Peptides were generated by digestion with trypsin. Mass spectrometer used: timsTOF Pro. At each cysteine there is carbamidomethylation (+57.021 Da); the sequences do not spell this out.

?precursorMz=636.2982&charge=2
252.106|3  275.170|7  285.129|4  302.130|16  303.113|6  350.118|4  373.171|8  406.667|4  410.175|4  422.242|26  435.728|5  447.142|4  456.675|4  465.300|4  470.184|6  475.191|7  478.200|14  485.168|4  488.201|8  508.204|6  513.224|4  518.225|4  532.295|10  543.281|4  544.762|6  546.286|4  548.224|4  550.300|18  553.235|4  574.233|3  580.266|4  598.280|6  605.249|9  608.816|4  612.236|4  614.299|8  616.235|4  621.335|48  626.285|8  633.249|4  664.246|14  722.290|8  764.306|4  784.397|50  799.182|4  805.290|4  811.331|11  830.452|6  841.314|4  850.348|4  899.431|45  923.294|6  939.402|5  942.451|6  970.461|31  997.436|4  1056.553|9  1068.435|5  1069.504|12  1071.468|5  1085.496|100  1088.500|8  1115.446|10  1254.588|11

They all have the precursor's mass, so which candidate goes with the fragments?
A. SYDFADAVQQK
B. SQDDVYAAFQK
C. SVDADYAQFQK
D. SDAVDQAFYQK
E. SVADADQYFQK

Select C (SVDADYAQFQK). b and y ions with a match: 2 for A, 4 for B, 14 for C, 6 for D and 7 for E.

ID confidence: secure, 99%
Annotation:
y2 275.170
b3 302.130
b4 373.171
y3 422.242
b5-H2O 470.184
b5 488.201
y4 550.300
y5 621.335
b6-H2O 633.249
b7 722.290
y6 784.397
b8 850.348
y7 899.431
y8 970.461
b9 997.436
y9 1085.496